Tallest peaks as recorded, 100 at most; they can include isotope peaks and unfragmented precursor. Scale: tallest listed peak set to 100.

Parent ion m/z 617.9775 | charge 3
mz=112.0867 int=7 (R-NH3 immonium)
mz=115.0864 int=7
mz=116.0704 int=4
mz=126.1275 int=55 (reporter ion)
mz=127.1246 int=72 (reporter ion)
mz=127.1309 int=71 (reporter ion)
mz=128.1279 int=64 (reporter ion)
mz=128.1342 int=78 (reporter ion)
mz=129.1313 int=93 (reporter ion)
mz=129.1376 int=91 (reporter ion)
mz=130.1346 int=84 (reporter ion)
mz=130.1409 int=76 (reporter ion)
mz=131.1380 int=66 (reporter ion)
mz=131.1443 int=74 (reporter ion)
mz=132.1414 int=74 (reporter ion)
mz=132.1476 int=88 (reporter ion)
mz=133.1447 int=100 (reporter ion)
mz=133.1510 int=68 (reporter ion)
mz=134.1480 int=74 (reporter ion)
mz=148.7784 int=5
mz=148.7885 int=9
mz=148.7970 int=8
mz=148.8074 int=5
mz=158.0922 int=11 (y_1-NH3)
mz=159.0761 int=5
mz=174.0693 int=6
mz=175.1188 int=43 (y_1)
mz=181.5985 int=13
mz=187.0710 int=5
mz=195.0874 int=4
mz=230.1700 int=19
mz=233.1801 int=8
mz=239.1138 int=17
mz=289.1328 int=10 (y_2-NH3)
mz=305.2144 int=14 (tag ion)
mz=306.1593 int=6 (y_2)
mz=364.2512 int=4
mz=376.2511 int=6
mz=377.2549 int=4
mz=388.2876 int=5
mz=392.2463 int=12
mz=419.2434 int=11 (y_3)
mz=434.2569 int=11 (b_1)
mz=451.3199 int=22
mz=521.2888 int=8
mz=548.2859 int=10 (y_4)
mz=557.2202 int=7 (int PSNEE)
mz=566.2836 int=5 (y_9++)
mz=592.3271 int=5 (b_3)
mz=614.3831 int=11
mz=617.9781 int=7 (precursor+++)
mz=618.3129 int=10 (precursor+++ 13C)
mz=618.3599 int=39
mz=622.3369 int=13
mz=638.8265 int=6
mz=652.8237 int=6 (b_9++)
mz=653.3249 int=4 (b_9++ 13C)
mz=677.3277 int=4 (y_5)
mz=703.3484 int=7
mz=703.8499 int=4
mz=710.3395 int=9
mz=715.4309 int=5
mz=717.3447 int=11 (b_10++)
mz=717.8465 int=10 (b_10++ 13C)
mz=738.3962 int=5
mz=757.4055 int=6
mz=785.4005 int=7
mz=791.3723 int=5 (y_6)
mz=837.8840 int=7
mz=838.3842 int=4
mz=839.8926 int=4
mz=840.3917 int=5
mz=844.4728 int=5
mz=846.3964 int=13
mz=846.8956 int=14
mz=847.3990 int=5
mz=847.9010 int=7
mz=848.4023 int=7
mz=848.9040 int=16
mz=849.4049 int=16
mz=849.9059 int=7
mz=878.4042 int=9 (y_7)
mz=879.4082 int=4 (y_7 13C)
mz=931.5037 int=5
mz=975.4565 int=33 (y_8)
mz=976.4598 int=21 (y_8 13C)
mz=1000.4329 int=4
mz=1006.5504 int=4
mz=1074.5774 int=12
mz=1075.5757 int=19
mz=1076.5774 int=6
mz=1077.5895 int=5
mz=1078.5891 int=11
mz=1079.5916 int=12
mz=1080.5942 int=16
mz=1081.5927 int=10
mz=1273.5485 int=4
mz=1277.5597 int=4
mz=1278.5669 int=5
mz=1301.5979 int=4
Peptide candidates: {"[TMTpro]-ETGERPSNEEIMR": 0.99}
Mods: a TMTpro tag on the N-terminus | Elemental formula: C69[13C]7H127N21[15N]2O28S | Calculated monoisotopic mass: 1850.9117 Da | Intensity explained: 74% | Cleavages seen: 11 of 12 | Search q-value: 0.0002 | Protein's organism: Mus musculus | Measured neutral mass: 1850.911 Da | Stretches of unproven order: T2-G3

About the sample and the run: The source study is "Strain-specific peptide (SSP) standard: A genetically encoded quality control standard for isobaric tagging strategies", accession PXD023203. Species sampled: Mus musculus. Sample details: material: liver; mixed channels: liver from 8 mouse strains (129S1/SvImJ, A/J, C57BL/6J, CAST/EiJ, NOD/ShiLtJ, NZO/HlLtJ, PWK/PhJ, WSB/EiJ). Enzymatic digestion was performed using trypsin. MS/MS on Orbitrap Eclipse, fragmentation by HCD.